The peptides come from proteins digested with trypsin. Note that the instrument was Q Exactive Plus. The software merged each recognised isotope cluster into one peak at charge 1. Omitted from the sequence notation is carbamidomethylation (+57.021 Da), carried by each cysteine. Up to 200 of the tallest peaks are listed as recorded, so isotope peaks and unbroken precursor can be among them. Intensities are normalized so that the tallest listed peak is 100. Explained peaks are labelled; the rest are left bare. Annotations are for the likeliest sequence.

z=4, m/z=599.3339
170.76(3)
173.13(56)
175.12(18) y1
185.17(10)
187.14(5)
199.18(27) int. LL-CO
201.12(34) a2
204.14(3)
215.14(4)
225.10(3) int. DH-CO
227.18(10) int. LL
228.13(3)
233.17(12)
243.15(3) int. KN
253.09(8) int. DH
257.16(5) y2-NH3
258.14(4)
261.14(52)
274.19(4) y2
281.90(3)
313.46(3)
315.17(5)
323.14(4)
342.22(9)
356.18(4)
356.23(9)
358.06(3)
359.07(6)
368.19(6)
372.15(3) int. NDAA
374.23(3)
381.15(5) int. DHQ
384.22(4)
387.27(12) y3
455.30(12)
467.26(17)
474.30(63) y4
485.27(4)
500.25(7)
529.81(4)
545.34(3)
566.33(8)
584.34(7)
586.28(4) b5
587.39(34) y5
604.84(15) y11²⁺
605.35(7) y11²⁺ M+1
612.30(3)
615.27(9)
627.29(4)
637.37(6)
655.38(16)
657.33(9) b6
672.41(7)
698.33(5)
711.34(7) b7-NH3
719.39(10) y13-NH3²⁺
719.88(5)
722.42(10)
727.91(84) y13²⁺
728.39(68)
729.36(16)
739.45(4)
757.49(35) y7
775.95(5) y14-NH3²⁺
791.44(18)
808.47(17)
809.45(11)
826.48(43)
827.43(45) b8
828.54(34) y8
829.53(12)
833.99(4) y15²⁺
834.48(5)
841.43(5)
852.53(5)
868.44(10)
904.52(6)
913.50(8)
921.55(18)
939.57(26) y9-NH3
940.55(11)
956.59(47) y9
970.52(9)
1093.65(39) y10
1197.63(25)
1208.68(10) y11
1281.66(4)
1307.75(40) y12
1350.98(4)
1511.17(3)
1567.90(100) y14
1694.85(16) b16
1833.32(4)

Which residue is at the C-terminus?
Arginine, symbol R.

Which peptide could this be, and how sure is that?
LDKNDAAVLFVDHQAGLLSLVR
Confidence: confident, 99%
Also possible: none

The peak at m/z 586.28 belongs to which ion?
m/z 586.28 is b5: the first 5 residues (LDKND), charge 1+.

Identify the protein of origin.
Hydrolase (ycaC, A0A072ZYV6), residues 8 to 29; the same sequence is also encoded elsewhere (other genes: 2).